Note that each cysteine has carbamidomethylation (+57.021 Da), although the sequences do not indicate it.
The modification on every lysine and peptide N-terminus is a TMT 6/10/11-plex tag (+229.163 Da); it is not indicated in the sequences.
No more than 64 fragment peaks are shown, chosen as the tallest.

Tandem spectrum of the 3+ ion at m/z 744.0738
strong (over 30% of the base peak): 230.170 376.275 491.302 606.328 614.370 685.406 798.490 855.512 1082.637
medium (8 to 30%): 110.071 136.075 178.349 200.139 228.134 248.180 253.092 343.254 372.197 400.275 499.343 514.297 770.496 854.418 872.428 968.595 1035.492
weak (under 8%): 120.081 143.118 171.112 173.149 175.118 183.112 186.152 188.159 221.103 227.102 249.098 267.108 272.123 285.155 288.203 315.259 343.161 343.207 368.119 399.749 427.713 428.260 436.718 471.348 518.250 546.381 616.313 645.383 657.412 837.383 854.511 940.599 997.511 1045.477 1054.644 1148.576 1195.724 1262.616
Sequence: LGVDALGLNIYEHDDK
ID confidence: almost certain
Chemical formula: C94[13C]8H162N22[15N]2O31
Theoretical neutral mass: 2229.2047 Da
Precursor error: -2.3 ppm
Share of listed intensity explained: 86%
Bonds covered: 15 of 15
Order taken from the database: none
Matched peaks: imm H at 110.071 | imm Y at 136.075 | LG-CO internal at 143.118 | LG internal at 171.112 | LN-CO internal at 200.139 | LN internal at 228.134 | cleaved tag at 230.170 | EH-H2O internal at 249.098 | HD internal at 253.092 | EH internal at 267.108 | GVD internal at 272.123 | GLN internal at 285.155 | a1 at 315.259 | GVDA internal at 343.161 | b1 at 343.254 | HDD internal at 368.119 | y4++ at 372.197 | y1 at 376.275 | b2 at 400.275 | y5-H2O++ at 427.713 | y5++ at 436.718 | a3 at 471.348 | y2 at 491.302 | b3 at 499.343 | y6++ at 518.250 | y3 at 606.328 | b4 at 614.370 | a5 at 657.412 | b5 at 685.406 | a6 at 770.496 | b6 at 798.490 | y5-H2O at 854.418 | b7 at 855.512 | y5 at 872.428 | a8 at 940.599 | b8 at 968.595 | y6 at 1035.492 | a9 at 1054.644 | b9 at 1082.637 | y7 at 1148.576 | b10 at 1195.724 | y8 at 1262.616

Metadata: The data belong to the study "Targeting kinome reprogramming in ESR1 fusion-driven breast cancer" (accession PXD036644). Species in the dataset: Homo sapiens and Mus musculus. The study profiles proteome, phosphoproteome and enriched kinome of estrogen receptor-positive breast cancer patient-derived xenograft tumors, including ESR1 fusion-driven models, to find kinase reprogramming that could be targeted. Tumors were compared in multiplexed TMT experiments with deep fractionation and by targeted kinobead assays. The digestion used trypsin. Fragment spectra were generated by HCD and measured on LTQ Orbitrap.